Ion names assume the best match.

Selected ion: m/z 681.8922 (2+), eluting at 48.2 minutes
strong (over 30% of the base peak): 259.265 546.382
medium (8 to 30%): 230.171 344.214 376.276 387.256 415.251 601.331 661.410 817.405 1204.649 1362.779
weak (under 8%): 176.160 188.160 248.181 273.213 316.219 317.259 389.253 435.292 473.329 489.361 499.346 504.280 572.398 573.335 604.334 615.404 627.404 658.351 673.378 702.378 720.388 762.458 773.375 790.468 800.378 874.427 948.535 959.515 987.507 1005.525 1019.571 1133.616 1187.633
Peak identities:
y1 376.276
y2 489.361
y3 546.382
y4 661.410
y5 762.458
y6 948.535
y7 1019.571
b1 344.214
b2 415.251
b3 601.331
b4 702.378
b5 817.405
b6 874.427
b7 987.507
b5-NH3 800.378
a1 316.219
a2 387.256
a3 573.335
a7 959.515
p-NH3++ 673.378
p 1362.779
intact tag 230.171
Likeliest peptide: (tmt)-NAWTN(deam)GLK(tmt)
Estimated probability: 0.99
Chemical formula: C56[13C]8H101N13[15N]2O17; Calculated monoisotopic mass: 1361.7709 Da; Precursor error: -0.8 ppm; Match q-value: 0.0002; Order taken from the database: none

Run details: The sample originates from Bacillus subtilis PY79. Sample details: strain: PY79; material: mature spores; extract: high pH reversed-phase peptide fraction; fraction: 5. Protease: trypsin. Acquisition was done on Orbitrap Fusion.